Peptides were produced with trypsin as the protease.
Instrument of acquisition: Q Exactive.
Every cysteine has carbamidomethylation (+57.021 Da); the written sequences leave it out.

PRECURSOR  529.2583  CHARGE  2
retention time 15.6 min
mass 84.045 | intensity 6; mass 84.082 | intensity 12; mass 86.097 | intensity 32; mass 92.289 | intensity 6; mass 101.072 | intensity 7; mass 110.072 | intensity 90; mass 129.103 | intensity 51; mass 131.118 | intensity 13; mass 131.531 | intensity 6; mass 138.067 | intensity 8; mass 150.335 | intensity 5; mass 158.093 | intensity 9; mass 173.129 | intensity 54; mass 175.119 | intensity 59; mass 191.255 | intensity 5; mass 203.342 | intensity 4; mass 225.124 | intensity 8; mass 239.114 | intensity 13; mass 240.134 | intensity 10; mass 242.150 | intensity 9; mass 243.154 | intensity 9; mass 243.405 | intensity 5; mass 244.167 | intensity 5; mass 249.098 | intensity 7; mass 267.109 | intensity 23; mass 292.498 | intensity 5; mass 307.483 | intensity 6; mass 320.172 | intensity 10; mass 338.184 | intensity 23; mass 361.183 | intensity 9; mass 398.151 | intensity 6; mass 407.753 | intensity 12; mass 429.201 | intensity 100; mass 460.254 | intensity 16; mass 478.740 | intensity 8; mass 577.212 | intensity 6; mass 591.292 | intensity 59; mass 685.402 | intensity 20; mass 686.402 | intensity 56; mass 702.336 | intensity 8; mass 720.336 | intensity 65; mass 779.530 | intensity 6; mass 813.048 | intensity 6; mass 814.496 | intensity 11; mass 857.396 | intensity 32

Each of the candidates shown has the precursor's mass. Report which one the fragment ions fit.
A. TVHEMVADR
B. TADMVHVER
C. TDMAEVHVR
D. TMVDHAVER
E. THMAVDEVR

Option A. Counting the matched b and y ions gives 9 for A, 2 for B, 2 for C, 2 for D and 3 for E.

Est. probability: 99%
What each peak is:
- y_1, 175.119
- y_3, 361.183
- y_4, 460.254
- y_5, 591.292
- y_6, 720.336
- y_7, 857.396
- y_7(2+), 429.201
- y_8(2+), 478.740
- b_3, 338.184
- y_1-NH3, 158.093
- b_3-H2O, 320.172
- a_2, 173.129
- int HE-CO, 239.114
- int HE-H2O, 249.098
- int HE, 267.109
- int HEM, 398.151
- E-H2O immonium, 84.045
- H immonium, 110.072